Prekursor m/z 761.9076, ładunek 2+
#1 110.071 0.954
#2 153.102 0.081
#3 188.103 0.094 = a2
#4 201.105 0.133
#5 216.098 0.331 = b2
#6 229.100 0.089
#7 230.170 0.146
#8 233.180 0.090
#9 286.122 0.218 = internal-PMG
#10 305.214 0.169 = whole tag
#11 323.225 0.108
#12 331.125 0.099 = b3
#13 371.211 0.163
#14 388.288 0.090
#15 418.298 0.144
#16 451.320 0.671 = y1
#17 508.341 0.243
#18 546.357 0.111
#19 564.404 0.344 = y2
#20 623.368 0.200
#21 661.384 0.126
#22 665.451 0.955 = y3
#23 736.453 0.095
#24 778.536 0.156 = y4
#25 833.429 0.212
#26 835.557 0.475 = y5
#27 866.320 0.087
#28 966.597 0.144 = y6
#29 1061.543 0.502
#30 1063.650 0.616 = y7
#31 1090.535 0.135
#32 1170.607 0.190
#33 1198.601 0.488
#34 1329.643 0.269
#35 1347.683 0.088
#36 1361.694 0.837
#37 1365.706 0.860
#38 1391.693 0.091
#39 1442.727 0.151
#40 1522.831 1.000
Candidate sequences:
- NTDEPMGITLK(tmtpro), probability 99%
Calculated mass: 1521.8033 Da
Precursor error: -1.8 ppm
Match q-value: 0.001
Measured neutral mass: 1521.801 Da

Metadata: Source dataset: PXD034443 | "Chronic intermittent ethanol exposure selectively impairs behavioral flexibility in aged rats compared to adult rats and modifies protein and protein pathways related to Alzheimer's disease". Biological source: Rattus norvegicus. Sample conditions: material: hippocampus; time: aged (70 weeks old at start); tmt mix: ethanol gavage and water gavage rats; fraction: 17. Peptides were generated by digestion with trypsin. The spectra were recorded on Q Exactive HF.